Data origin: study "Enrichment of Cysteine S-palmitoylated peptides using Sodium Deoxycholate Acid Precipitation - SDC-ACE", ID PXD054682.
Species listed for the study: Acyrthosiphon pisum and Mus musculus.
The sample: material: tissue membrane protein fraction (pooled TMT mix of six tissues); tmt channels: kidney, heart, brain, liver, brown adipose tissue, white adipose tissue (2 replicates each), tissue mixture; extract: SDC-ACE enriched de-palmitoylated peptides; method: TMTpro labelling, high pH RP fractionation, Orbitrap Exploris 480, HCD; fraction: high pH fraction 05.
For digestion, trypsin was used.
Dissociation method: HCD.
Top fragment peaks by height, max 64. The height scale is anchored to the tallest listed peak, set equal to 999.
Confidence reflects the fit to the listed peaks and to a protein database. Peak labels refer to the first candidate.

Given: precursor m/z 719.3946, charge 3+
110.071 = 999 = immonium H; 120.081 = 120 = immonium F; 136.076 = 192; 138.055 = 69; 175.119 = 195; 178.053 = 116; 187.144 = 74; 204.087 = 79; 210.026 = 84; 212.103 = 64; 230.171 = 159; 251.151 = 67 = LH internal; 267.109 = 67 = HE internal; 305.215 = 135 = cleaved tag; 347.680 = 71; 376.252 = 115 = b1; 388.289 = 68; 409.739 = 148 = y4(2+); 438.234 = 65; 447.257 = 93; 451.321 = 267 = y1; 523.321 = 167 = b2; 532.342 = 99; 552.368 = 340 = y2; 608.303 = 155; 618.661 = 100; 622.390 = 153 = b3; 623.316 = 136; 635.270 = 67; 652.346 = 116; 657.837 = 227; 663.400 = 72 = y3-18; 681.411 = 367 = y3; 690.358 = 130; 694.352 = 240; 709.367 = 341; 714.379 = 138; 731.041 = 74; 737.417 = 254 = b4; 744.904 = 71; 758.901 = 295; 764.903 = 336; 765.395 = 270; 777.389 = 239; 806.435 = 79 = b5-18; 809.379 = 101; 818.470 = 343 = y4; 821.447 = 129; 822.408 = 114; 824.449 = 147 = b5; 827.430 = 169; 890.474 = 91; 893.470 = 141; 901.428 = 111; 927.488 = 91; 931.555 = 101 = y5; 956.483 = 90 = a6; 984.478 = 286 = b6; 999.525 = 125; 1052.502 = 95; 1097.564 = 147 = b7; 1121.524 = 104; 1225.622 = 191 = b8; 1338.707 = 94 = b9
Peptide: [TMTpro]-AFVDSC[Carbamidomethyl]LQLHETK[TMTpro] (99%)
PTMs: a TMTpro tag on the N-terminus, carbamidomethylation on C6 and a TMTpro tag on K13; Elemental formula: C83[13C]14H156N20[15N]4O28S; Precursor error: +1.3 ppm; Matched intensity: 46%; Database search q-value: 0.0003; Source protein: Long-chain specific acyl-CoA dehydrogenase, mitochondrial (Acadl, P51174); Species: Mus musculus; Observed mass: 2155.162 Da